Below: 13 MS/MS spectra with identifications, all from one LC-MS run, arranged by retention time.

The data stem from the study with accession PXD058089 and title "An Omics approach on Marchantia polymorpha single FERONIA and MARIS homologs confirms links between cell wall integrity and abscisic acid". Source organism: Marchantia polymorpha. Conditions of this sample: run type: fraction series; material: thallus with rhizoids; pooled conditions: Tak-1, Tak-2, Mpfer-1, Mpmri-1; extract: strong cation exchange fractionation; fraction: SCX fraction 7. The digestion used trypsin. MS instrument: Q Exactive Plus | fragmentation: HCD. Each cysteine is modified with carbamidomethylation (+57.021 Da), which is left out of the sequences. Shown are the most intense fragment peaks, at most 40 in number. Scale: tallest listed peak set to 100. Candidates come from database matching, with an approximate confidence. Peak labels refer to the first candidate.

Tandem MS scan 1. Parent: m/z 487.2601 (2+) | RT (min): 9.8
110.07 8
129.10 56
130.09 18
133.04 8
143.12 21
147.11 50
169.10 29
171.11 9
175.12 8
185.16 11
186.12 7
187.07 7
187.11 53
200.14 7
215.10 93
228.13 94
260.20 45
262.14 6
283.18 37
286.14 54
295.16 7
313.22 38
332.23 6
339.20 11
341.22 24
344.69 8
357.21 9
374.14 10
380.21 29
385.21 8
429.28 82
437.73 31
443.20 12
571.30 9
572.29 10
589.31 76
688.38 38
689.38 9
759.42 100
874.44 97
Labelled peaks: 147.11 is y1 +K, 332.23 is y3 +GK, 429.28 is y4 +P, 589.31 is y5 +C, 295.16 is y5^2+, 688.38 is y6 +V, 344.69 is y6^2+, 759.42 is y7 +A, 380.21 is y7^2+, 874.44 is y8 +D, 437.73 is y8^2+, 215.10 is b2 +VD, 286.14 is b3 +A, 385.21 is b4 +V, 129.10 is y1-H2O, 130.09 is y1-NH3, 572.29 is y5-NH3, 187.11 is a2, 357.21 is a4, 143.12 is int. AV-CO, 171.11 is int. AV, 186.12 is int. GK, 187.07 is int. DA, 283.18 is int. PGK, 443.20 is int. CPGK, 133.04 is immonium C(cam)
Proposed sequence: VDAVCPGKK 99%
Mods: only the fixed ones | Molecular formula: C41H72N12O13S | Precursor error: -0.6 ppm | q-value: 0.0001 | From protein: DJ-1/PfpI domain-containing protein (AXG93_115s1600, A0A176W651)

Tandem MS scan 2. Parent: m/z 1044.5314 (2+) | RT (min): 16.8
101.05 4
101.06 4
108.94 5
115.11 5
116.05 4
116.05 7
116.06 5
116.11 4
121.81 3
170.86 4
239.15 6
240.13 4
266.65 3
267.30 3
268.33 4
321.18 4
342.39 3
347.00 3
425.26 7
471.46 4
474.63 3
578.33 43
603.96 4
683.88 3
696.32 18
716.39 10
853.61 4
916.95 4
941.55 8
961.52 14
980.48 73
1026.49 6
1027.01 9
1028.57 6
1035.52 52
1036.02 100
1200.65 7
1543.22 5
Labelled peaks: 321.18 is y3 +SSK, 716.39 is y7, 941.55 is y9 +PK, 1028.57 is y10 +S, 1200.65 is y12 +AT, 239.15 is b2-H2O, 240.13 is b2-NH3, 1035.52 is precursor-H2O^2+, 1036.02 is precursor-NH3^2+
Proposed sequence: QKEEGSSAAATSPKPAVQSSK 90%
Mods: none | Molecular formula: C86H146N26O34 | Precursor error: -0.6 ppm | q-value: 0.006 | From protein: CBM20 domain-containing protein (Mp_1g09300, A0AAF6AN82)

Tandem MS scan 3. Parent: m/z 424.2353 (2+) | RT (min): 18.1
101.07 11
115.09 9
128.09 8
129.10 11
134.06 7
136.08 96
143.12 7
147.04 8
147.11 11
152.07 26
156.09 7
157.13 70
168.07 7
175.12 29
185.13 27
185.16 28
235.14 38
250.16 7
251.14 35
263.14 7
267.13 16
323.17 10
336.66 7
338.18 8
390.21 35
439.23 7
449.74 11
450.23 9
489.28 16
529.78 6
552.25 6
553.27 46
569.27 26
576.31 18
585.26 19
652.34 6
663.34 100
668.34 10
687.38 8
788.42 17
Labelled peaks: 175.12 is y1 +R, 390.21 is y4 +GSA, 489.28 is y5 +V, 576.31 is y6 +S, 663.34 is y7 +S, 185.13 is b2 +AL, 323.17 is y7-H2O^2+, 157.13 is a2
Proposed sequence: ALSSVGSAR 99%
Mods: none | Molecular formula: C34H62N12O13 | Precursor error: +0.1 ppm | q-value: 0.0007

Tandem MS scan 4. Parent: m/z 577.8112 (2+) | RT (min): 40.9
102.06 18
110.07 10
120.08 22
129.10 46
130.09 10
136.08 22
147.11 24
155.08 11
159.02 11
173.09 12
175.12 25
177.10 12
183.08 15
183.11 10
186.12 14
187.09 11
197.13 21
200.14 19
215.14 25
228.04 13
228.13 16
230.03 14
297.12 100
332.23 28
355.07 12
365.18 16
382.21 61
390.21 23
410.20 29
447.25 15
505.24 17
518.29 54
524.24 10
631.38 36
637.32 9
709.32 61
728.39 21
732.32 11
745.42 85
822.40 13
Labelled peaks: 147.11 is y1 +K, 332.23 is y3 +GK, 447.25 is y4 +D, 518.29 is y5 +A, 631.38 is y6 +I, 745.42 is y7 +N, 183.08 is b2 +(pyro)-QA, 297.12 is b3 +N, 410.20 is b4 +I, 524.24 is b5 +N, 637.32 is b6 +I, 129.10 is y1-H2O, 130.09 is y1-NH3, 728.39 is y7-NH3, 155.08 is a2, 382.21 is a4, 186.12 is int. GK, 200.14 is int. NI-CO, 228.13 is int. NI
Proposed sequence: (pyro)-QANINIADGKK 99%
Mods: cyclisation to pyroglutamate on the N-terminus | Molecular formula: C49H83N15O17 | Precursor error: -1.1 ppm | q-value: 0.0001

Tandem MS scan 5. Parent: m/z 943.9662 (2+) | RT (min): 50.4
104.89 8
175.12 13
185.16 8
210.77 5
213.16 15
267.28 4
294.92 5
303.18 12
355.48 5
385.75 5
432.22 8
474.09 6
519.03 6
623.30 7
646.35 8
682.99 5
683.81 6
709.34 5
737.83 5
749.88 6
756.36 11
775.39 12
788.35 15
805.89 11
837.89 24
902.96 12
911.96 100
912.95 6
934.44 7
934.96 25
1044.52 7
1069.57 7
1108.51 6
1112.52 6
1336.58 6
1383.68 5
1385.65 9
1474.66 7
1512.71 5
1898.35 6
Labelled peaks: 175.12 is y1 +R, 303.18 is y2 +Q, 432.22 is y3 +E, 646.35 is y5 +TI, 775.39 is y6 +E, 623.30 is y10^2+, 1474.66 is y13 +GGD, 737.83 is y13^2+, 788.35 is y14^2+ +T, 837.89 is y15^2+ +V, 213.16 is b2 +LV, 1112.52 is b11, 756.36 is y14-CH4SO^2+, 805.89 is y15-CH4SO^2+, 185.16 is a2, 911.96 is precursor-CH4SO^2+, 934.96 is precursor-H2O^2+
Proposed sequence: LVVTGGDHSM(ox)VETIEQR 99%
Mods: oxidation on M10 | Molecular formula: C78H131N23O29S | Precursor error: -1.3 ppm | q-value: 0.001 | From protein: Ubiquitin-conjugating enzyme E2C-binding protein (AXG93_3036s1390, A0A176W8R7)

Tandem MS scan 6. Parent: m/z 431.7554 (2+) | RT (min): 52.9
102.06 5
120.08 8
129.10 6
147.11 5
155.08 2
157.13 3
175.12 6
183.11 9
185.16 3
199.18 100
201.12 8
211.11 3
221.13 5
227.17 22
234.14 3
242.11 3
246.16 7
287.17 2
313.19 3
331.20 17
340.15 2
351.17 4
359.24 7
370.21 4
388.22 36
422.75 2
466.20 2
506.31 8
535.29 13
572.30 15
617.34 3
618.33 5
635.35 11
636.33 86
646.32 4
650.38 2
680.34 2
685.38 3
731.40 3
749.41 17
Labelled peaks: 147.11 is y1 +K, 234.14 is y2 +S, 331.20 is y3 +P, 388.22 is y4 +G, 535.29 is y5 +F, 636.33 is y6 +T, 227.17 is b2 +LI, 129.10 is y1-H2O, 313.19 is y3-H2O, 370.21 is y4-H2O, 618.33 is y6-H2O, 731.40 is y7-H2O, 199.18 is a2, 422.75 is precursor-H2O^2+, 155.08 is int. GP, 242.11 is int. GPS, 120.08 is immonium F
Proposed sequence: LITFGPSK 99%
Mods: none | Molecular formula: C41H67N9O11 | Precursor error: +0.3 ppm | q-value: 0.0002

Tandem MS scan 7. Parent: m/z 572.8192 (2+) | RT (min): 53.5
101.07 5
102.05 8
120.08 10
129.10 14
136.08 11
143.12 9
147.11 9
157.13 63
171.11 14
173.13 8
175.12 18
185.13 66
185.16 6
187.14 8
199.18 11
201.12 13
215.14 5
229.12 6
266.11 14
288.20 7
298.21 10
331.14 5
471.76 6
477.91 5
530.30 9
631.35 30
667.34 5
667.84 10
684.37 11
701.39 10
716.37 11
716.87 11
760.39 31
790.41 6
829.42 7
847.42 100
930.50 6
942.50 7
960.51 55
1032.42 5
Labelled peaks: 175.12 is y1 +R, 288.20 is y2 +L, 530.30 is y4 +NQ, 631.35 is y5 +T, 760.39 is y6 +E, 847.42 is y7 +S, 960.51 is y8 +L, 185.13 is b2 +AL, 298.21 is b3 +L, 829.42 is y7-H2O, 942.50 is y8-H2O, 471.76 is y8-H2O^2+, 157.13 is a2, 173.13 is int. LS-CO, 201.12 is int. LS, 101.07 is immonium Q, 102.05 is immonium E
Proposed sequence: ALLSETNQLR 99%
Mods: none | Molecular formula: C48H85N15O17 | Precursor error: -0.8 ppm | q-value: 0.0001

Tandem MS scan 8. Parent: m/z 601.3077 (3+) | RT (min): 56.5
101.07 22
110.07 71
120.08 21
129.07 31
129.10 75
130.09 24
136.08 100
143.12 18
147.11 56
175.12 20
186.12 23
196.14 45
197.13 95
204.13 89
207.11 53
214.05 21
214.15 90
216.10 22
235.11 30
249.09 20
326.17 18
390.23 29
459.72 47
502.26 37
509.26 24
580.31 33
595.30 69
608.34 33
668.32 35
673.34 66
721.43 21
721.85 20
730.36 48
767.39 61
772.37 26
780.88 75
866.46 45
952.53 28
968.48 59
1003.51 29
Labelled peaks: 147.11 is y1 +K, 204.13 is y2 +G, 390.23 is y4 +SV, 668.32 is y6 +YD, 767.39 is y7 +V, 866.46 is y8 +V, 1003.51 is y9 +H, 502.26 is y9^2+, 580.31 is y11^2+ +GV, 673.34 is y13^2+ +GE, 730.36 is y14^2+ +N, 780.88 is y15^2+ +T, 129.10 is y1-H2O, 130.09 is y1-NH3, 186.12 is y2-H2O, 721.85 is y14-NH3^2+, 772.37 is y15-NH3^2+, 326.17 is b3-NH3, 459.72 is b9-H2O^2+, 509.26 is b10-H2O^2+, 101.07 is a1, 214.15 is a2, 595.30 is precursor-H2O^3+, 216.10 is int. TN, 110.07 is immonium H, 136.08 is immonium Y
Proposed sequence: QITNGEGVHVVYDSVGK 99%
Mods: none | Molecular formula: C78H124N22O27 | Precursor error: +0.4 ppm | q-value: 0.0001 | From protein: Probable quinone oxidoreductase (AXG93_291s1070, A0A176VJ64)

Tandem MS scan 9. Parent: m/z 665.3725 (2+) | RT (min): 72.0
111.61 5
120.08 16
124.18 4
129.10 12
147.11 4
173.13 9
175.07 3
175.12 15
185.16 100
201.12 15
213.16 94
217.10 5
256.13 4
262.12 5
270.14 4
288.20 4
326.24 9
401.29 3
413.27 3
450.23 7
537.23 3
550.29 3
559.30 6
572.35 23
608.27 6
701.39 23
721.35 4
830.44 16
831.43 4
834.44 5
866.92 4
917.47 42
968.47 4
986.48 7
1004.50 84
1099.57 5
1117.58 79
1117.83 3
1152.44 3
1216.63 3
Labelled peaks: 175.12 is y1 +R, 288.20 is y2 +I, 401.29 is y3 +L, 572.35 is y5 +GN, 701.39 is y6 +E, 830.44 is y7 +E, 917.47 is y8 +S, 1004.50 is y9 +S, 1117.58 is y10 +L, 559.30 is y10^2+, 213.16 is b2 +LV, 326.24 is b3 +L, 413.27 is b4 +S, 450.23 is y8-H2O^2+, 986.48 is y9-H2O, 1099.57 is y10-H2O, 550.29 is y10-H2O^2+, 185.16 is a2, 173.13 is int. LS-CO, 175.07 is int. SS, 201.12 is int. LS
Proposed sequence: LVLSSEEGNLIR 99%
Mods: none | Molecular formula: C57H100N16O20 | Precursor error: +0.4 ppm | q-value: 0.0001

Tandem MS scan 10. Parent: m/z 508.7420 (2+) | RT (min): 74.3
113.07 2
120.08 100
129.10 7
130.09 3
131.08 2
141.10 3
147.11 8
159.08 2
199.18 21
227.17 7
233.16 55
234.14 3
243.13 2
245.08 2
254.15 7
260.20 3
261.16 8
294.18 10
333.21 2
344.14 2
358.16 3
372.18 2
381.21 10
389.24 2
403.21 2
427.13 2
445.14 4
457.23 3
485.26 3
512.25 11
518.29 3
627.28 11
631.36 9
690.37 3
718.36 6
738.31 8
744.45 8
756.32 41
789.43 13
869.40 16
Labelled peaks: 147.11 is y1 +K, 294.18 is y2 +F, 381.21 is y3 +S, 512.25 is y4 +M, 627.28 is y5 +D, 756.32 is y6 +E, 869.40 is y7 +L, 261.16 is b2 +FL, 129.10 is y1-H2O, 130.09 is y1-NH3, 738.31 is y6-H2O, 233.16 is a2, 243.13 is int. LE, 245.08 is int. ED, 358.16 is int. LED, 120.08 is immonium F
Proposed sequence: FLEDMSFK 99%
Mods: none | Molecular formula: C47H69N9O14S | Precursor error: +1.0 ppm | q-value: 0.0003

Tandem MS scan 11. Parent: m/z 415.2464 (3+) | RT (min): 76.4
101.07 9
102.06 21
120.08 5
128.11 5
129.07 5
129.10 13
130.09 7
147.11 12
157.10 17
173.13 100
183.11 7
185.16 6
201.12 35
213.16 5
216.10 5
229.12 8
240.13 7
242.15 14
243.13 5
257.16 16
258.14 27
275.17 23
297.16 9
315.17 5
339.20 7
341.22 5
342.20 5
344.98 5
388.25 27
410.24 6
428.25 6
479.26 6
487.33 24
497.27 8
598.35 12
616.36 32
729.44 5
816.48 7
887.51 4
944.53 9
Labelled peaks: 147.11 is y1 +K, 275.17 is y2 +Q, 388.25 is y3 +I, 487.33 is y4 +V, 616.36 is y5 +E, 729.44 is y6 +L, 816.48 is y7 +S, 887.51 is y8 +A, 944.53 is y9 +G, 201.12 is b2 +SI, 428.25 is b5 +VGA, 129.10 is y1-H2O, 130.09 is y1-NH3, 257.16 is y2-H2O, 258.14 is y2-NH3, 598.35 is y5-H2O, 183.11 is b2-H2O, 339.20 is b4-H2O, 410.24 is b5-H2O, 497.27 is b6-H2O, 173.13 is a2, 129.07 is int. GA, 157.10 is int. VG, 185.16 is int. IV-CO, 213.16 is int. IV, 216.10 is int. GAS, 229.12 is int. EV, 242.15 is int. IQ, 243.13 is int. LE, 315.17 is int. VGAS, 341.22 is int. VIQ, 342.20 is int. LEV, 101.07 is immonium Q, 102.06 is immonium E
Proposed sequence: SIVGASLEVIQK 99%
Mods: none | Molecular formula: C55H98N14O18 | Precursor error: -0.8 ppm | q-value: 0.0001

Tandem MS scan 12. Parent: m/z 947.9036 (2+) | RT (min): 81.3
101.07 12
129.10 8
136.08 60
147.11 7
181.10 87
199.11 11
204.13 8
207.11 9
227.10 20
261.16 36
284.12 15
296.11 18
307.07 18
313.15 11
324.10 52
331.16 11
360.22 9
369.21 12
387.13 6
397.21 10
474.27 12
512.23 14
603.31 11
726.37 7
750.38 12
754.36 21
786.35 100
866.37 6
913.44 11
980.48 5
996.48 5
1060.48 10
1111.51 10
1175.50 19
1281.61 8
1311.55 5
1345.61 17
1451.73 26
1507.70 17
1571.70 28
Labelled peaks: 147.11 is y1 +K, 204.13 is y2 +G, 261.16 is y3 +G, 360.22 is y4 +V, 474.27 is y5 +N, 603.31 is y6 +E, 750.38 is y7 +F, 913.44 is y8 +Y, 1060.48 is y9 +M(ox), 1175.50 is y10 +D, 1345.61 is y12 +GI, 1571.70 is y14 +PE, 786.35 is y14^2+, 866.37 is y15^2+ +C, 324.10 is b2 +YC, 129.10 is y1-H2O, 996.48 is y9-CH4SO, 1111.51 is y10-CH4SO, 1281.61 is y12-CH4SO, 1507.70 is y14-CH4SO, 754.36 is y14-CH4SO^2+, 296.11 is a2, 199.11 is int. PE-CO, 227.10 is int. PE, 284.12 is int. PEG, 387.13 is int. CPE, 397.21 is int. PEGI, 512.23 is int. PEGID, 136.08 is immonium Y
Proposed sequence: YCPEGIDM(ox)YFENVGGK 99%
Mods: oxidation on M8 | Molecular formula: C83H119N19O28S2 | Precursor error: +0.7 ppm | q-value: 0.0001

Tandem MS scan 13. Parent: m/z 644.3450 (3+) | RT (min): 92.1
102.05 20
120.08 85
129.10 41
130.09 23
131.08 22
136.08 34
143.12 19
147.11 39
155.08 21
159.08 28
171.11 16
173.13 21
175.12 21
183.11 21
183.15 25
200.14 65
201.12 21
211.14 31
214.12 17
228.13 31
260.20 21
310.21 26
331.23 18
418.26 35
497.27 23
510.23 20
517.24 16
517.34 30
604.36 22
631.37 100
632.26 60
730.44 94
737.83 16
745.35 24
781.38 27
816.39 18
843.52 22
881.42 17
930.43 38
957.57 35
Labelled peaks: 147.11 is y1 +K, 260.20 is y2 +L, 331.23 is y3 +A, 418.26 is y4 +S, 517.34 is y5 +V, 631.37 is y6 +N, 730.44 is y7 +V, 843.52 is y8 +L, 957.57 is y9 +N, 159.08 is b2 +GT, 129.10 is y1-H2O, 130.09 is y1-NH3, 201.12 is y4-NH3^2+, 131.08 is a2, 228.13 is a3, 155.08 is int. PG, 214.12 is int. VN, 517.24 is int. PGFSGA, 120.08 is immonium F
Proposed sequence: GTPGFSGADLANLVNVSALK 99%
Mods: none | Molecular formula: C85H139N23O28 | Precursor error: -1.5 ppm | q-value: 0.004 | From protein: AAA+ ATPase domain-containing protein (AXG93_2752s1710, A0A176VWA3)